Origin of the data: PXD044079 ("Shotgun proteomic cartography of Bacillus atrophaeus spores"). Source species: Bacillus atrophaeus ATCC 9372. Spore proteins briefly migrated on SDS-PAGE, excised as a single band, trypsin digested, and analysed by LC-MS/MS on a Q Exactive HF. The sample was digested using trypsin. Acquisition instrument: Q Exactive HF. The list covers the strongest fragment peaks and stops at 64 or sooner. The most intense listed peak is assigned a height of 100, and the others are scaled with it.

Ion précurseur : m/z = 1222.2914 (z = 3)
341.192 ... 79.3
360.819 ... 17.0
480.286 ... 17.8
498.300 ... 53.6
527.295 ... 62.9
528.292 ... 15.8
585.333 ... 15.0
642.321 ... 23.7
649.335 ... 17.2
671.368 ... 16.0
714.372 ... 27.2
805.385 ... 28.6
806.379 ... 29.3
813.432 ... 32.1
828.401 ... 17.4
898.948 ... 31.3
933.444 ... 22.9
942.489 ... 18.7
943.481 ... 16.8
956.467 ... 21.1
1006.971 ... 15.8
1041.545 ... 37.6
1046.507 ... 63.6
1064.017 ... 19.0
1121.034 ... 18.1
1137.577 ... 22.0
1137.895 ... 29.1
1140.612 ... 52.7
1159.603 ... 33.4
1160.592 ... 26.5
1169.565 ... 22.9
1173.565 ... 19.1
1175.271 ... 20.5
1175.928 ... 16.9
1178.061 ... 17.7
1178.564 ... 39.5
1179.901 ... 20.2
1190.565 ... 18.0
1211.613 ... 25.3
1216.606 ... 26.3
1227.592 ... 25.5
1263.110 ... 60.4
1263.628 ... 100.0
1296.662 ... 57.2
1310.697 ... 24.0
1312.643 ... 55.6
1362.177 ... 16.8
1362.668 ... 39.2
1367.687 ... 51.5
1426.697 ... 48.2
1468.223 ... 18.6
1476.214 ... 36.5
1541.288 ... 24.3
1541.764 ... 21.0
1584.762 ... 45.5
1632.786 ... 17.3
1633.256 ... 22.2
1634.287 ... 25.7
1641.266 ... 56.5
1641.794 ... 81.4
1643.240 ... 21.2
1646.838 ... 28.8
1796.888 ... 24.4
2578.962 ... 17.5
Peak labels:
y_3: 341.192
y_5: 527.295
y_6: 642.321
y_7: 805.385
y_8: 933.444
y_9: 1046.507
y_10: 1159.603
y_11: 1296.662
y_12: 1367.687
y_16: 1796.888
y_16²⁺: 898.948
y_17²⁺: 956.467
y_18²⁺: 1006.971
y_20²⁺: 1121.034
y_21²⁺: 1178.061
y_22²⁺: 1227.592
y_23²⁺: 1263.110
y_24²⁺: 1312.643
y_25²⁺: 1362.177
y_26²⁺: 1426.697
y_27²⁺: 1476.214
y_30²⁺: 1641.266
b_5: 498.300
b_6: 585.333
b_7: 714.372
b_8: 813.432
b_9: 942.489
b_10: 1041.545
b_11: 1140.612
b_13: 1310.697
y_21-NH3²⁺: 1169.565
y_30-NH3²⁺: 1632.786
b_5-H2O: 480.286
parent-NH3³⁺: 1216.606
y_21²⁺ M+1: 1178.564
y_25²⁺ M+1: 1362.668
Candidates:
1) AALKNSEVEVVAVNDLTDANMLAHLLQYDSVHGK: 0.99
Modifications: none | Share of listed intensity explained: 63% | Bonds covered: 23 of 33 | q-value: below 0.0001 | From protein: Glyceraldehyde-3-phosphate dehydrogenase (BATR1942_14955, A0ABM5M1G9) | Precursor neutral mass: 3663.852 Da | Order not shown by the fragments: A1-K4, D15-L16, A19-L22, S30-V31, H32-K34